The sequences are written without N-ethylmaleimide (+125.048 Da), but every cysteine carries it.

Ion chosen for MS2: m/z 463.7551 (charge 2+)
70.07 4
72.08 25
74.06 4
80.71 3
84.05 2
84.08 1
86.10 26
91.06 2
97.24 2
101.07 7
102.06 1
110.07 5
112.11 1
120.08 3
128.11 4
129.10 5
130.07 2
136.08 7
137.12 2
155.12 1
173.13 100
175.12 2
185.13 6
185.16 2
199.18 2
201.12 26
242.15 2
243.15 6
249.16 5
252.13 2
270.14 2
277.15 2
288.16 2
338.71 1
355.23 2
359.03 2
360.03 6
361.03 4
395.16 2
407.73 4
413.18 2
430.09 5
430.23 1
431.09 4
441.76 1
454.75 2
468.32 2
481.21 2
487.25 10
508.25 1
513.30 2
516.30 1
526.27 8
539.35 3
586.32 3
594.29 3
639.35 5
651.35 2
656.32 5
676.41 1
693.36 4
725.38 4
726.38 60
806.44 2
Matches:
1. TVSIICR(+10.01) - 98%
Chemical formula: C33[13C]6H69N7[15N]4O12S
Calculated monoisotopic mass: 925.4931 Da
Precursor error: +2.8 ppm
Backbone bonds with an ion: 5 of 6
Residues whose order the peaks leave open: T1-V2
Explained peaks:
70.07 4 unknown
72.08 25 imm(V)
74.06 4 a1
80.71 3 unknown
84.05 2 unknown
84.08 1 unknown
86.10 26 imm(L/I)
91.06 2 unknown
97.24 2 unknown
101.07 7 unknown
102.06 1 unknown
110.07 5 unknown
112.11 1 unknown
120.08 3 unknown
128.11 4 unknown
129.10 5 unknown
130.07 2 unknown
136.08 7 unknown
137.12 2 unknown
155.12 1 unknown
173.13 100 a2
175.12 2 unknown
185.13 6 y1
185.16 2 unknown
199.18 2 unknown
201.12 26 b2
242.15 2 unknown
243.15 6 unknown
249.16 5 unknown
252.13 2 unknown
270.14 2 b3-H2O
277.15 2 unknown
288.16 2 b3
338.71 1 unknown
355.23 2 unknown
359.03 2 unknown
360.03 6 unknown
361.03 4 unknown
395.16 2 unknown
407.73 4 unknown
413.18 2 y2
430.09 5 unknown
430.23 1 unknown
431.09 4 unknown
441.76 1 unknown
454.75 2 parent-H2O^2
468.32 2 unknown
481.21 2 unknown
487.25 10 unknown
508.25 1 unknown
513.30 2 unknown
516.30 1 unknown
526.27 8 y3
539.35 3 unknown
586.32 3 unknown
594.29 3 unknown
639.35 5 y4
651.35 2 unknown
656.32 5 unknown
676.41 1 unknown
693.36 4 unknown
725.38 4 unknown
726.38 60 y5
806.44 2 unknown

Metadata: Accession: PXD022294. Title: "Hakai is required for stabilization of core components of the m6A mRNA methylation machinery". Sampled organism(s): Drosophila melanogaster. The sample: strain: S2R+; material: cells; silac mix: Hakai knockdown (heavy) vs lacZ control knockdown (light), forward. Cleaved with trypsin. Precursors were fragmented using HCD; instrument: Q Exactive Plus.